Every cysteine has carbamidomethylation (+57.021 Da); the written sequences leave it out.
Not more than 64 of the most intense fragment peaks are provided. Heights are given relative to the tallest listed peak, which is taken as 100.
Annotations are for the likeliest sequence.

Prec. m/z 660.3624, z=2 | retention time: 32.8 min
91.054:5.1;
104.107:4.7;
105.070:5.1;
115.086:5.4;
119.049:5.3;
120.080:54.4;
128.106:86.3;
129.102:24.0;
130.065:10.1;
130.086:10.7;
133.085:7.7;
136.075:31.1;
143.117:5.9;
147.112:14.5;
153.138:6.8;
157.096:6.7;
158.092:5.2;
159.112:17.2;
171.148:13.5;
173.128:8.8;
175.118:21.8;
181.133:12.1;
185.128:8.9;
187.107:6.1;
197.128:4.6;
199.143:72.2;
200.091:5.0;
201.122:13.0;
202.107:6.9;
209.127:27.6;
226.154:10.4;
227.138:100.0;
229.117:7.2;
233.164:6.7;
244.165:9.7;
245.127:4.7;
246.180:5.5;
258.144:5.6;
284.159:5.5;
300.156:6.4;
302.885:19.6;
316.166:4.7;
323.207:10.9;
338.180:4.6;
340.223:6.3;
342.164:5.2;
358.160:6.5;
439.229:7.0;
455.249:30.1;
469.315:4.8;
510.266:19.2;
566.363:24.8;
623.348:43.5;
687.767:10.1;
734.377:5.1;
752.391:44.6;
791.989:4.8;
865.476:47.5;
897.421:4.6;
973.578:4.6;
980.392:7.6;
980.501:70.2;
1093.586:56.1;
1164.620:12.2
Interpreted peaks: 175.118 y(1) | 338.180 y(2) | 439.229 y(3) | 510.266 y(4) | 623.348 y(5) | 752.391 y(6) | 865.476 y(7) | 980.501 y(8) | 1093.586 y(9) | 1164.620 y(10) | 227.138 b(2) | 340.223 b(3) | 455.249 b(4) | 158.092 y(1)-17 | 734.377 y(6)-18 | 209.127 b(2)-18 | 128.106 a(1) | 199.143 a(2) | 185.128 int(AL) | 201.122 int(LD-28) | 229.117 int(LD) | 300.156 int(ALD) | 358.160 int(DIE) | 136.075 imm. Y
Potential peptides:
#1 (+42.01)-LALDIEIATYR, 45%
#2 (+42.01)-LALDLEIATYR, 45%
Observed mass: 1318.710 Da

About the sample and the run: This one is from Mus musculus. Conditions of this sample: treatment: anti-DBT antibody pull-down. The peptides come from proteins digested with trypsin. Tandem mass spectra were obtained on Q Exactive by means of HCD fragmentation.